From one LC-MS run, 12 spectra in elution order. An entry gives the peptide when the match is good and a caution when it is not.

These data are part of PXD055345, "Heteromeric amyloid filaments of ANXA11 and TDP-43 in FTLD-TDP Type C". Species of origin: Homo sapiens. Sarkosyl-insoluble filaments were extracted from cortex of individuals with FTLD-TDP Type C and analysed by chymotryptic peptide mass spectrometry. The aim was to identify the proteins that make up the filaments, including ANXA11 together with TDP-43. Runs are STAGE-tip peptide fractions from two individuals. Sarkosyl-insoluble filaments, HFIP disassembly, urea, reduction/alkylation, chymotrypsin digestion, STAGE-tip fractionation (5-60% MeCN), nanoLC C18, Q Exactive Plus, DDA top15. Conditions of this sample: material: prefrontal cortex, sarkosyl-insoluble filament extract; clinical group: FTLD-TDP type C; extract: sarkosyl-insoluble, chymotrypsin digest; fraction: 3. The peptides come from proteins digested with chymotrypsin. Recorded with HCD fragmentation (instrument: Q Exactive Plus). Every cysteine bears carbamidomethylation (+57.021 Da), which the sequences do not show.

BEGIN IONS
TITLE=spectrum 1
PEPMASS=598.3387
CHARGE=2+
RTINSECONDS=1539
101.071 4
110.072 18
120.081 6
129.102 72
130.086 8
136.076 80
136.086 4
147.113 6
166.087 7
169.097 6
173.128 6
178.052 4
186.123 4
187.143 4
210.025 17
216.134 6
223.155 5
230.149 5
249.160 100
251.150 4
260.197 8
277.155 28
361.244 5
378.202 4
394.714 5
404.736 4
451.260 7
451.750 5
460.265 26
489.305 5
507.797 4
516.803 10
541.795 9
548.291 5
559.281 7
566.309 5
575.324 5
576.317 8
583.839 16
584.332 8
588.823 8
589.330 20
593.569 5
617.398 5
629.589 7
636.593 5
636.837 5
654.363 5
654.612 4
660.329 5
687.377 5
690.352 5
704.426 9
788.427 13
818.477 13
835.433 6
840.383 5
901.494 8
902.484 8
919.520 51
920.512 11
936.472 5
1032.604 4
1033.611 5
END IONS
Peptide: YLTNSKQTKL, probability 99%
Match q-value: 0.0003
Marked peaks: y2 at 260.197 | y3 at 361.244 | y4 at 489.305 | y5 at 617.398 | y6 at 704.426 | y7 at 818.477 | y8 at 919.520 | y8++ at 460.265 | y9 at 1032.604 | y9++ at 516.803 | b2 at 277.155 | b3 at 378.202 | b7 at 835.433 | b8 at 936.472 | y8-NH3 at 902.484 | y8-H2O++ at 451.260 | y8-NH3++ at 451.750 | y9-H2O++ at 507.797 | b6-NH3 at 690.352 | a2 at 249.160 | prec-H2O++ at 589.330 | int SK at 216.134 | int TK at 230.149 | imm Q at 101.071 | imm Y at 136.076 | y9 M+1 at 1033.611

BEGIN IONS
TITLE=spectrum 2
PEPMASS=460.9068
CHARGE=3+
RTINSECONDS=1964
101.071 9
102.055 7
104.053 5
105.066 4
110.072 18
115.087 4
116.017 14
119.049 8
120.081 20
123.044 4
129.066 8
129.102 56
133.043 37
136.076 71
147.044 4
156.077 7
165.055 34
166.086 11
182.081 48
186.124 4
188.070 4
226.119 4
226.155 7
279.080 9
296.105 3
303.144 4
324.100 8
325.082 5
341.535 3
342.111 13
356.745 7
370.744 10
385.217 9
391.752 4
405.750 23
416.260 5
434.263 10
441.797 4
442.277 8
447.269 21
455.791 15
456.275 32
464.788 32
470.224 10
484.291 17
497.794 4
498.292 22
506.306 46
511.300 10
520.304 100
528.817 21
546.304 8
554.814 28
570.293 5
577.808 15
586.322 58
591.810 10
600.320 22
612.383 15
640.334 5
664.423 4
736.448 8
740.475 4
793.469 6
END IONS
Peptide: LRARAIETQCY, probability 90%
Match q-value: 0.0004 | Protein: Deaminated glutathione amidase (NIT1, Q86X76)
Marked peaks: y1 at 182.081 | y2 at 342.111 | b7++ at 405.750 | b8++ at 456.275 | b9++ at 520.304 | b10++ at 600.320 | y2-H2O at 324.100 | b6-NH3 at 664.423 | b7-NH3 at 793.469 | b8-H2O++ at 447.269 | b9-H2O++ at 511.300 | b10-NH3++ at 591.810 | imm Q at 101.071 | imm E at 102.055 | imm C(cam) at 133.043 | imm Y at 136.076

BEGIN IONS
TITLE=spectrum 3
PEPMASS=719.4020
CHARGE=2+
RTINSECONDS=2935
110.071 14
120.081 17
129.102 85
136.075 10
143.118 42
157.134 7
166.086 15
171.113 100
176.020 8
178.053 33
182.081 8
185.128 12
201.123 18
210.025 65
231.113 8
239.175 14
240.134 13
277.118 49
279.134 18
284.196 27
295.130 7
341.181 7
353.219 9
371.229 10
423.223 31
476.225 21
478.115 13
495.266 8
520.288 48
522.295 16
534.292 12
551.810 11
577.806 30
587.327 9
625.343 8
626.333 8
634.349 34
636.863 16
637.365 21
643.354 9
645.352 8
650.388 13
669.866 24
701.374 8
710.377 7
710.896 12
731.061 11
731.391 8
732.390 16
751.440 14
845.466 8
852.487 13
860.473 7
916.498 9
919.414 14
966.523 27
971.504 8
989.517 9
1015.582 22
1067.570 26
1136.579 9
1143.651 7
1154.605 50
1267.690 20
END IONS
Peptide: VALSTNTTKVKEF, probability 99%
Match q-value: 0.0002 | Protein: Glucose-6-phosphate isomerase (GPI, P06744)
Marked peaks: y1 at 166.086 | y2 at 295.130 | y3 at 423.223 | y4 at 522.295 | y5 at 650.388 | y6 at 751.440 | y7 at 852.487 | y8 at 966.523 | y9 at 1067.570 | y9++ at 534.292 | y10 at 1154.605 | y10++ at 577.806 | y11 at 1267.690 | y11++ at 634.349 | y12++ at 669.866 | b2 at 171.113 | b3 at 284.196 | b4 at 371.229 | b9 at 916.498 | b10 at 1015.582 | b12++ at 636.863 | y2-H2O at 277.118 | y10-H2O at 1136.579 | y11-H2O++ at 625.343 | b4-H2O at 353.219 | a2 at 143.118 | prec-NH3++ at 710.896 | int AL-CO at 157.134 | int AL at 185.128 | int LS at 201.123 | imm F at 120.081 | b12++ M+1 at 637.365

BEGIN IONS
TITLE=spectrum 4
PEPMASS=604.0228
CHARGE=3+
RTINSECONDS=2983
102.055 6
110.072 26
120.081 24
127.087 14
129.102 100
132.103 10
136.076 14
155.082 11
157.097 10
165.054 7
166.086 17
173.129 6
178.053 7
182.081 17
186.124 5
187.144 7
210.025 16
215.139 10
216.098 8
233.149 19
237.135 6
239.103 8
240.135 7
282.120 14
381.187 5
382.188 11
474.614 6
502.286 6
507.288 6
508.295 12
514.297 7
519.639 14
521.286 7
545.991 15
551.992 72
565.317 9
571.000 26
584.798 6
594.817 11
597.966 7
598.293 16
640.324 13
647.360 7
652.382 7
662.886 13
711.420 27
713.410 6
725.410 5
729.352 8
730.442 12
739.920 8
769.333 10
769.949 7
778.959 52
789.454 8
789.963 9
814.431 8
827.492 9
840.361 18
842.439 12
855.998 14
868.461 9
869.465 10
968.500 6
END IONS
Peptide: VGPPGVGKTSVGRSVAKTL, probability 90%
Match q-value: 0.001 | Protein: Lon protease homolog 2, peroxisomal (LONP2, Q86WA8)
Marked peaks: y1 at 132.103 | y2 at 233.149 | y13++ at 652.382 | y15++ at 730.442 | y16++ at 778.959 | y16+++ at 519.639 | y17++ at 827.492 | y17+++ at 551.992 | y18++ at 855.998 | y18+++ at 571.000 | b2 at 157.097 | b6 at 507.288 | b16++ at 725.410 | b17++ at 789.454 | y2-H2O at 215.139 | y16-H2O++ at 769.949 | a2 at 129.102 | b17++ M+1 at 789.963

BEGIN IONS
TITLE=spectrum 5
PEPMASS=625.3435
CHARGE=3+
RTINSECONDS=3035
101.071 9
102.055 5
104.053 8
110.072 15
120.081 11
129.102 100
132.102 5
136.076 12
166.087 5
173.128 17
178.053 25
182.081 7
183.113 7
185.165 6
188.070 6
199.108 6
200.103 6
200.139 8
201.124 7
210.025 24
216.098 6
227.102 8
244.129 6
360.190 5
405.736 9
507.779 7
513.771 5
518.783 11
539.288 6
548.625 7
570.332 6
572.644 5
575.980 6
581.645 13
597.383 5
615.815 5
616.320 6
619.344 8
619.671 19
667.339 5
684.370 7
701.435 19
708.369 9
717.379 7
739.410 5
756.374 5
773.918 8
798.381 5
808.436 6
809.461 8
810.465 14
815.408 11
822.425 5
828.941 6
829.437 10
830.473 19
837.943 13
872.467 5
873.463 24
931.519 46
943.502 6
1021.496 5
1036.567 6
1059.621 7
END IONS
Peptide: KAQLENMKTESQRVVL, probability 99%
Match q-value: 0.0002 | Protein: Huntingtin-interacting protein 1 (HIP1, O00291)
Marked peaks: y1 at 132.102 | y6 at 701.435 | y7 at 830.473 | y8 at 931.519 | y9 at 1059.621 | y12++ at 717.379 | y13++ at 773.918 | y14++ at 837.943 | y15++ at 873.463 | b2 at 200.139 | b5 at 570.332 | b6 at 684.370 | b7 at 815.408 | b8 at 943.502 | b14++ at 822.425 | y12-H2O++ at 708.369 | y14-H2O++ at 828.941 | y14-NH3++ at 829.437 | b2-NH3 at 183.113 | b6-NH3 at 667.339 | b7-NH3 at 798.381 | b9-H2O++ at 513.771 | prec-H2O+++ at 619.344 | prec-NH3+++ at 619.671 | int AQ at 200.103 | int SQ at 216.098 | imm Q at 101.071 | imm E at 102.055 | imm M at 104.053

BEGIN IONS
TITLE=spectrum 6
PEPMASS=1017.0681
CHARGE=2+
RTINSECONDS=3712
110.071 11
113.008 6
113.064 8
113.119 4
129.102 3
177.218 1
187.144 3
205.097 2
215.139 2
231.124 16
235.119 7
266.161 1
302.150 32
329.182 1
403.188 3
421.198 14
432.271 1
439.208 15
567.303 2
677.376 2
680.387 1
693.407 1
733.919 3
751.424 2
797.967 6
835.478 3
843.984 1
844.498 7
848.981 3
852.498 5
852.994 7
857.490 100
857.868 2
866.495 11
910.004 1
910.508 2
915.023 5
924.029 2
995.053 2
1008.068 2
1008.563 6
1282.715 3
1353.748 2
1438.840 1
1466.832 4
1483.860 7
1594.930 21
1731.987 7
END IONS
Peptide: TINPAKRITASEALKHPW, probability 45%; TINPSKRITAAEALKHPW, probability 45%
Marked peaks, assuming the first: y1 at 205.097 | y2 at 302.150 | y3 at 439.208 | y4 at 567.303 | y5 at 680.387 | y6 at 751.424 | y16++ at 910.004 | b2 at 215.139 | b3 at 329.182 | b12 at 1282.715 | b13 at 1353.748 | b13++ at 677.376 | b14 at 1466.832 | b14++ at 733.919 | b15 at 1594.930 | b15++ at 797.967 | b16 at 1731.987 | b16++ at 866.495 | b17++ at 915.023 | y3-H2O at 421.198 | b16-H2O++ at 857.490 | a2 at 187.144 | a14 at 1438.840 | prec-H2O++ at 1008.068 | prec-NH3++ at 1008.563 | int HP at 235.119 | int KH at 266.161 | imm H at 110.071 | y16++ M+1 at 910.508

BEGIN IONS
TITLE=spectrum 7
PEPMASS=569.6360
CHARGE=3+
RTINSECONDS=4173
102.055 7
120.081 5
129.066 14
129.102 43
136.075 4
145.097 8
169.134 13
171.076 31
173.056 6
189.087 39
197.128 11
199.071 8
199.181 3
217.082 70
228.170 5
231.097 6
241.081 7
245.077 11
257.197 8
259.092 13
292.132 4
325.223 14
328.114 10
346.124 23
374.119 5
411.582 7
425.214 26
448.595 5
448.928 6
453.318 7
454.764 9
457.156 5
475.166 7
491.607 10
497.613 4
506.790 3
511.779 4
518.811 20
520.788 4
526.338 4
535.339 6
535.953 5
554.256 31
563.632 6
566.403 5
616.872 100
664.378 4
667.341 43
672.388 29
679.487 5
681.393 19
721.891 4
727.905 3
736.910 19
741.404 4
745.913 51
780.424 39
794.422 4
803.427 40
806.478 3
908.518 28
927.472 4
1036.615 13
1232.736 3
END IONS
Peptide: TDEEPVKKLLESRY, probability 99%
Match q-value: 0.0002 | Protein: Heterogeneous nuclear ribonucleoprotein D-like (HNRNPDL, O14979)
Marked peaks: y3 at 425.214 | y4 at 554.256 | y5 at 667.341 | y6 at 780.424 | y7 at 908.518 | y7++ at 454.764 | y8 at 1036.615 | y8++ at 518.811 | y10 at 1232.736 | y10++ at 616.872 | y11++ at 681.393 | y12++ at 745.913 | y12+++ at 497.613 | y13++ at 803.427 | y13+++ at 535.953 | b2 at 217.082 | b3 at 346.124 | b4 at 475.166 | b8 at 927.472 | b9++ at 520.788 | y11-H2O++ at 672.388 | y12-H2O++ at 736.910 | y13-H2O++ at 794.422 | b2-H2O at 199.071 | b3-H2O at 328.114 | b4-H2O at 457.156 | b9-H2O++ at 511.779 | a2 at 189.087 | prec-H2O+++ at 563.632 | int PV-CO at 169.134 | int PV at 197.128 | int VK at 228.170 | int EE-CO at 231.097 | int EE-H2O at 241.081 | int DE at 245.077 | int KK at 257.197 | int EE at 259.092 | int PVK at 325.223 | int DEE at 374.119 | int PVKK at 453.318 | int PVKKL at 566.403 | int PVKKLL at 679.487 | imm E at 102.055 | imm Y at 136.075

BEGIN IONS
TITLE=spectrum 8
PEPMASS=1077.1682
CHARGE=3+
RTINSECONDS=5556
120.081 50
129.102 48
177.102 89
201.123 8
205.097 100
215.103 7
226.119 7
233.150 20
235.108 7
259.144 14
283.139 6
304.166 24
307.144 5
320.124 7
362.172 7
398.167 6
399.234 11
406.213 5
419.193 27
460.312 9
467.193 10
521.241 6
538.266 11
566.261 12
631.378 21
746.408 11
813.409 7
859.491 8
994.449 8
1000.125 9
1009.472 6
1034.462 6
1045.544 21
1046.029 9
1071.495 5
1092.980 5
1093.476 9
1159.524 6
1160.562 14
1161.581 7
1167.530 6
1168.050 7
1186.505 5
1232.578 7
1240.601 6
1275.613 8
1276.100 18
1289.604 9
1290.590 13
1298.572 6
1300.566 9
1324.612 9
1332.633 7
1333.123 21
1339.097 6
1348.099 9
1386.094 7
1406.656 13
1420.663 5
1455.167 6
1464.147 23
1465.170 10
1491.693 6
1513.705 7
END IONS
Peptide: GFVDFNSEEDAKAAKEAMEDGEIDGNKVTL, probability 99%
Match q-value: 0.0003 | Protein: Nucleolin (NCL, P19338)
Marked peaks: y2 at 233.150 | y4 at 460.312 | y6 at 631.378 | y7 at 746.408 | y8 at 859.491 | y10 at 1045.544 | y12 at 1289.604 | y13 at 1420.663 | y14 at 1491.693 | y24++ at 1275.613 | y25++ at 1332.633 | b2 at 205.097 | b3 at 304.166 | b4 at 419.193 | b5 at 566.261 | b20++ at 1092.980 | y27-NH3++ at 1455.167 | a2 at 177.102 | a5 at 538.266 | prec-NH3+++ at 1071.495 | int VT at 201.123 | int VD at 215.103 | int FVD at 362.172 | int GNKV at 399.234 | imm F at 120.081 | b20++ M+1 at 1093.476 | y25++ M+1 at 1333.123

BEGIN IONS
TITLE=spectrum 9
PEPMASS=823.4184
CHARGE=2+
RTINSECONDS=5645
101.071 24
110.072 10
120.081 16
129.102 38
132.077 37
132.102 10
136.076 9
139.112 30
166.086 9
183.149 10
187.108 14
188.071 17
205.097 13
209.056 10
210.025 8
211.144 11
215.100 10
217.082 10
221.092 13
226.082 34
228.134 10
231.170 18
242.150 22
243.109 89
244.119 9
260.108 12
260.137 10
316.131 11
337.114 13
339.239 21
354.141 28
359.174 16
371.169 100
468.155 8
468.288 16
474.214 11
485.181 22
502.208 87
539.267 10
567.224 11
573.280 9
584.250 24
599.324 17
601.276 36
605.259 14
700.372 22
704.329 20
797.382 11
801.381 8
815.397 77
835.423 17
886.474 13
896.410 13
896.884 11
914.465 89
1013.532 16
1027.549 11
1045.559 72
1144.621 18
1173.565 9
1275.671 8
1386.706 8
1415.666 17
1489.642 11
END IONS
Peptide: NQQMVPIKEMTDVL, probability 99%
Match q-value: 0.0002 | Protein: Transcription elongation factor SPT5 (SUPT5H, O00267)
Marked peaks: y1 at 132.102 | y2 at 231.170 | y7 at 835.423 | y9 at 1045.559 | y10 at 1144.621 | y11 at 1275.671 | b2 at 243.109 | b3 at 371.169 | b4 at 502.208 | b5 at 601.276 | b12 at 1415.666 | y9-H2O at 1027.549 | y12-NH3 at 1386.706 | b2-NH3 at 226.082 | b3-NH3 at 354.141 | b4-NH3 at 485.181 | b5-NH3 at 584.250 | a4 at 474.214 | a5 at 573.280 | int PI-CO at 183.149 | int DV-CO at 187.108 | int PI at 211.144 | int DV at 215.100 | int TD at 217.082 | int QM at 260.108 | int PIK at 339.239 | int QMV at 359.174 | int PIKEM at 599.324 | int PIKEMT at 700.372 | imm Q at 101.071

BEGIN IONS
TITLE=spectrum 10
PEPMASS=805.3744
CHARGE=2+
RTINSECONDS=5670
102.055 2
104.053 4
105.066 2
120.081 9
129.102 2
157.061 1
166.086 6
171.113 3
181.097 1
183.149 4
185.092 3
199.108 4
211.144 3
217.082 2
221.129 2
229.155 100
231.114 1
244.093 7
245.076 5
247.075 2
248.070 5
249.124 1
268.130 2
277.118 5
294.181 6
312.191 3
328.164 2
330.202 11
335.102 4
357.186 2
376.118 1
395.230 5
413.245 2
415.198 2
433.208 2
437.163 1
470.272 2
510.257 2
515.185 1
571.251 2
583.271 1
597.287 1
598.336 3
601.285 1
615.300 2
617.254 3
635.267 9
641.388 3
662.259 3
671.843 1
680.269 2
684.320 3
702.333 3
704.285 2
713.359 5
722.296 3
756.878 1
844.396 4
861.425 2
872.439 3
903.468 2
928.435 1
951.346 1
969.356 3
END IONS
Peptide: SCSPTFSSDPLTTPL, probability 90%
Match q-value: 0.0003 | Protein: NADH-ubiquinone oxidoreductase chain 4 (MT-ND4, P03905)
Marked peaks: y2 at 229.155 | y3 at 330.202 | y6 at 641.388 | b2 at 248.070 | b3 at 335.102 | b6 at 680.269 | b9 at 969.356 | y2-H2O at 211.144 | y3-H2O at 312.191 | b6-H2O at 662.259 | b9-H2O at 951.346 | int PT-CO at 171.113 | int PT-H2O at 181.097 | int SP at 185.092 | int PT at 199.108 | int TF-CO at 221.129 | int TF-H2O at 231.114 | int TF at 249.124 | int SPTF at 433.208 | int FSSD at 437.163 | int PTFSSD at 635.267 | imm F at 120.081

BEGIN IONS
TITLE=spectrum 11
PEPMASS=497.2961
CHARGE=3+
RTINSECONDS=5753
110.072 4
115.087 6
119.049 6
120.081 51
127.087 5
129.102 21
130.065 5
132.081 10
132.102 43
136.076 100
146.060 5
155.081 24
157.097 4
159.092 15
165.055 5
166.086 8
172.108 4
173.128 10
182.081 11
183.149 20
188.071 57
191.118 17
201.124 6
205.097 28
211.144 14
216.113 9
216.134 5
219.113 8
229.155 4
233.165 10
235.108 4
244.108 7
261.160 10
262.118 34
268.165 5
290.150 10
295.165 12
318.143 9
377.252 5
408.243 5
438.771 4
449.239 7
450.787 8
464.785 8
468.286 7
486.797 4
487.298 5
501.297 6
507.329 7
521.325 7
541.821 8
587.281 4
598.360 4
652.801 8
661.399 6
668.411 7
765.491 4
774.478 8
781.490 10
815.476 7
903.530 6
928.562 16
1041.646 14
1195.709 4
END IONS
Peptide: KGKSPGIIFIPGYL, probability 90%
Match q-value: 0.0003 | Protein: Palmitoyl-protein thioesterase ABHD10, mitochondrial (ABHD10, Q9NUJ1)
Marked peaks: y1 at 132.102 | y2 at 295.165 | y4 at 449.239 | b7 at 668.411 | b8 at 781.490 | b9 at 928.562 | b9++ at 464.785 | b10 at 1041.646 | b10++ at 521.325 | b12 at 1195.709 | b12++ at 598.360 | int PGI at 268.165 | int PGY at 318.143 | imm F at 120.081 | imm Y at 136.076

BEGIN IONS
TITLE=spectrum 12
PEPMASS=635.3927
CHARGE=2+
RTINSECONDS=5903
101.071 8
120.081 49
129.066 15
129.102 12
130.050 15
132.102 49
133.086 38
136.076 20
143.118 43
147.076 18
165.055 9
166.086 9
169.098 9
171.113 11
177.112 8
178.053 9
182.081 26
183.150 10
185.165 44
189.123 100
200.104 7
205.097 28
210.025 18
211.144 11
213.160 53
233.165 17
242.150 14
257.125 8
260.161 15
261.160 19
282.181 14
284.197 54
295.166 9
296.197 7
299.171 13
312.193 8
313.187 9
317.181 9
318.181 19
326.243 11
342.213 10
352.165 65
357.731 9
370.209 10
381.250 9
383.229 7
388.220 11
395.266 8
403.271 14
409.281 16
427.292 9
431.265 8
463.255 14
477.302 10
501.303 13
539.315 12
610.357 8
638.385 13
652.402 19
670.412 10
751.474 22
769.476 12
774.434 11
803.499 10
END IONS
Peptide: VLLTVSGVLAGAGL, probability 99%
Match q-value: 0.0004 | Protein: Neutral amino acid transporter A (SLC1A4, P43007)
Marked peaks: y1 at 132.102 | y2 at 189.123 | y3 at 260.161 | y4 at 317.181 | y5 at 388.220 | y6 at 501.303 | b2 at 213.160 | b3 at 326.243 | b4 at 427.292 | b7 at 670.412 | b8 at 769.476 | y2-H2O at 171.113 | y3-H2O at 242.150 | y4-H2O at 299.171 | b4-H2O at 409.281 | b7-H2O at 652.402 | b8-H2O at 751.474 | a2 at 185.165 | int AGA at 200.104 | int AGAG at 257.125 | int VLA at 284.197 | int LAGA at 313.187